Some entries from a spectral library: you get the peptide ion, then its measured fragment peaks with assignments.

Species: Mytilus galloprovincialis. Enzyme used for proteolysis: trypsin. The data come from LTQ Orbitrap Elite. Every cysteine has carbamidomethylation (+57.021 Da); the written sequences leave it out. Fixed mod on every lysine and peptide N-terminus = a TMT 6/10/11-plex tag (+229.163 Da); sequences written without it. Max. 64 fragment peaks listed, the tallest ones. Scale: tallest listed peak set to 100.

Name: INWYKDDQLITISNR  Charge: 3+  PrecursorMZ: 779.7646
120.080; 2.04
136.075; 2.67 = immonium Y
159.090; 4.23 = immonium W
159.132; 1.99
175.117; 13.71 = y1
188.158; 7.60
215.137; 2.60
230.169; 62.50 = whole tag
244.091; 2.05
248.179; 2.06
253.252; 11.40
255.247; 14.38
255.259; 12.52
257.253; 100.00
257.266; 61.57
259.260; 88.18
259.272; 68.70
261.266; 79.35
263.273; 2.99
272.133; 4.32 = y2-NH3
289.159; 2.43 = y2
313.256; 2.29
315.175; 4.74
315.257; 18.62 = a1
342.138; 3.09
343.251; 13.76 = b1
351.309; 6.48
359.165; 4.04 = y3-NH3
360.277; 1.96
373.277; 3.59
376.191; 6.10 = y3
429.297; 1.95 = a2
457.294; 14.54 = b2
489.275; 2.86 = y4
545.257; 5.15
590.321; 9.04 = y5
615.377; 5.89 = a3
643.372; 11.11 = b3
703.404; 6.42 = y6
717.371; 2.19
806.433; 3.91 = b4
816.487; 4.07 = y7
818.447; 2.20
927.515; 5.57 = y8-NH3
944.545; 21.74 = y8
1020.594; 8.11
1052.490; 1.94
1059.569; 13.90 = y9
1065.506; 2.04
1120.571; 1.96
1121.574; 2.32
1174.594; 7.62 = y10
1235.600; 3.25
1236.620; 5.39
1292.623; 1.96
1364.651; 3.47
1393.740; 15.06 = b7
1521.797; 12.33 = b8
1531.820; 1.98
1537.757; 4.26
1605.877; 2.97
1634.883; 10.97 = b9
1837.865; 6.96
2180.138; 11.74
Probability: 99%

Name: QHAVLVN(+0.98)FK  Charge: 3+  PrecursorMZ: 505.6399
110.071; 19.90 = immonium H
120.080; 9.70 = immonium F
132.081; 2.22
136.076; 2.71
143.118; 3.27
159.091; 16.31
168.077; 2.53
170.060; 4.00
170.096; 3.54
173.150; 2.32
175.119; 4.11
185.164; 3.63
187.087; 2.11
215.118; 2.57
230.170; 39.84 = whole tag
235.107; 3.16
242.128; 2.82
248.180; 4.31
253.097; 3.69
253.241; 37.67
253.254; 30.47
257.255; 33.33
257.267; 25.51
259.122; 10.12
259.261; 28.03
259.274; 34.99
261.268; 35.67
269.668; 3.73
270.123; 3.92
314.151; 2.22
330.234; 6.71 = a1
330.271; 2.50
345.197; 3.67
351.313; 2.45
358.228; 25.12 = b1
373.687; 3.42
376.275; 39.21 = y1
411.245; 2.72
460.270; 6.60
467.293; 44.31 = a2
473.327; 7.69
482.280; 6.63
487.306; 5.50
495.287; 100.00 = b2
523.343; 31.27 = y2
538.238; 1.99
538.328; 5.77 = a3
545.359; 5.30
553.318; 6.01
555.264; 2.42
566.324; 70.17 = b3
573.354; 5.04
609.307; 6.39
621.346; 2.32 = y3-NH3
637.397; 12.06 = a4
638.369; 31.96 = y3
652.387; 9.00
665.391; 22.99 = b4
668.346; 2.59
723.422; 9.52
737.439; 8.95 = y4
824.470; 4.64
826.415; 3.04
1056.625; 2.60
Probability: 99%

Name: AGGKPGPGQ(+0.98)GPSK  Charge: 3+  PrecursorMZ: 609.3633
110.071; 1.15
155.081; 1.58
173.149; 1.82
186.153; 1.82
230.170; 31.62 = whole tag
248.181; 1.15
255.249; 26.42
255.261; 34.23
257.255; 20.46
259.262; 12.70
259.274; 27.08
273.213; 2.18 = a1
301.208; 2.86 = b1
313.244; 1.39
351.311; 1.01
358.229; 1.58 = b2
372.760; 3.11
375.312; 1.68
376.276; 4.26 = y1
415.251; 1.18 = b3
432.277; 4.97
445.807; 100.00
463.263; 1.63
463.307; 1.74 = y2
472.307; 1.44
543.345; 1.80
560.362; 6.14 = y3
587.383; 1.16
590.395; 3.84
591.358; 1.88
615.380; 3.72
617.383; 18.33 = y4
744.513; 3.85 = a4
746.424; 1.16 = y5
772.510; 7.84 = b4
803.447; 2.11 = y6
826.974; 1.07
834.477; 2.64
897.447; 2.49
900.463; 3.17
901.452; 1.06
926.583; 3.99 = b6
957.520; 5.17 = y8
1036.558; 1.14 = y9-H2O
1053.588; 2.11
1054.574; 18.96 = y9
1056.563; 1.43
1209.700; 2.39 = b9
1266.720; 2.43 = b10
1312.224; 1.01
1371.740; 1.57
1442.783; 1.63
1510.808; 1.07
1511.805; 4.89
1513.804; 1.12
1516.822; 1.63
1517.837; 7.60
1597.907; 2.94
1668.947; 5.97
1670.955; 11.13
Probability: 99%

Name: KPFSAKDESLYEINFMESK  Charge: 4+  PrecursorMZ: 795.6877
102.054; 6.25 = immonium E
120.080; 40.41 = immonium F
136.075; 30.08 = immonium Y
203.117; 8.52
230.168; 81.45 = whole tag
234.122; 19.91 = int NF-CO
251.120; 7.64
251.245; 42.46
253.240; 61.33
253.253; 39.67
255.246; 39.45
255.259; 51.03
259.260; 53.66
259.272; 43.51
261.267; 63.77
262.117; 7.24 = int NF
280.218; 12.19
293.111; 7.58 = int YE
294.215; 6.37 = b1²⁺
351.309; 5.84
376.273; 33.81 = y1
432.312; 5.74
463.305; 77.00 = y2
550.662; 6.92
559.429; 13.64 = a1
559.993; 11.43 = b9³⁺
574.335; 13.40 = y3-H2O
587.423; 47.07 = b1
592.346; 96.63 = y3
723.385; 78.96 = y4
730.944; 4.31
818.469; 8.53
825.491; 11.13
859.586; 6.30
870.453; 37.30 = y5
895.526; 5.44
963.523; 6.60
964.054; 7.71
967.468; 7.88 = y6-NH3
977.562; 4.83 = b11²⁺
984.498; 28.88 = y6
989.606; 4.22 = b5
995.461; 9.14
1042.077; 6.06 = b12²⁺
1097.572; 4.57 = y7
1098.601; 6.01
1176.630; 5.11
1204.622; 8.12
1461.891; 28.81 = b7
1496.717; 9.55
1520.829; 8.97
1590.931; 28.86 = b8
1605.926; 11.66
1659.952; 11.81 = b9-H2O
1677.966; 46.88 = b9
1724.835; 4.49
1763.059; 66.70 = a10
1791.051; 90.28 = b10
1798.994; 9.52
1926.112; 14.87 = a11
1954.116; 76.12 = b11
2054.152; 36.89
2083.154; 100.00 = b12
2311.265; 15.34
Probability: 99%

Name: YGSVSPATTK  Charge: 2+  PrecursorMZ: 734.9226
136.075; 2.44 = immonium Y
141.102; 2.24
157.096; 2.07
169.097; 4.23
173.149; 3.94
175.156; 2.03
185.091; 2.75
186.152; 4.43
188.159; 10.19
219.146; 2.05
226.118; 2.22
229.165; 2.81
230.170; 100.00 = whole tag
248.180; 2.75
252.134; 2.69
253.241; 47.71
253.253; 48.14
255.247; 78.27
255.260; 72.46
256.129; 2.97 = int SPA
257.267; 80.96
259.261; 84.28
259.274; 94.92
261.268; 99.22
261.279; 3.37
330.269; 2.31
339.165; 2.33
351.311; 6.29
365.238; 17.22 = a1
376.275; 21.17 = y1
393.232; 15.64 = b1
450.253; 14.40 = b2
477.322; 15.59 = y2
509.291; 17.54 = a3
519.272; 3.20 = b3-H2O
537.285; 38.94 = b3
578.370; 15.50 = y3
589.332; 4.65
591.345; 2.73
608.360; 24.05 = a4
618.341; 2.30 = b4-H2O
636.353; 24.49 = b4
649.406; 5.17 = y4
676.359; 3.32
679.398; 3.62
693.374; 2.20
695.390; 11.16 = a5
702.428; 2.07
705.374; 5.88 = b5-H2O
723.385; 28.27 = b5
746.458; 38.57 = y5
815.474; 2.07 = y6-H2O
833.491; 22.90 = y6
863.480; 5.55 = a7
891.476; 6.95 = b7
992.518; 4.11 = b8
1076.615; 6.84 = y9
1077.599; 2.96
1239.675; 3.74
1249.691; 3.02
1310.717; 6.54
1311.715; 22.99
1313.723; 5.93
1468.840; 18.29 = parent
Probability: 99%

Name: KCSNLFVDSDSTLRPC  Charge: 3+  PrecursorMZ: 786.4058
112.086; 4.46 = immonium R-NH3
120.081; 16.46 = immonium F
179.049; 10.36 = y1
188.160; 4.18
203.066; 4.78 = int DS
219.149; 6.21
230.170; 34.59 = whole tag
247.196; 4.36
251.248; 36.25
253.166; 4.22
253.254; 33.35
257.255; 86.47
257.268; 56.25
259.262; 68.80
259.274; 64.45
261.268; 68.07
276.101; 37.52 = y2
360.236; 4.92
403.751; 8.73
415.177; 10.51 = y3-NH3
417.749; 5.66 = b3²⁺
432.203; 4.47 = y3
488.162; 5.51
545.287; 6.27 = y4
590.849; 9.78
711.895; 9.92 = b8²⁺
733.367; 52.78 = y6
790.404; 7.99
812.926; 5.77 = b10²⁺
848.391; 5.85 = y7
920.540; 60.74 = a4
935.426; 48.66 = y8
948.534; 100.00 = b4
1033.623; 74.41 = a5
1050.452; 39.55 = y9
1061.617; 47.46 = b5
1149.522; 27.98 = y10
1208.686; 27.29 = b6
1296.587; 26.46 = y11
Probability: 99%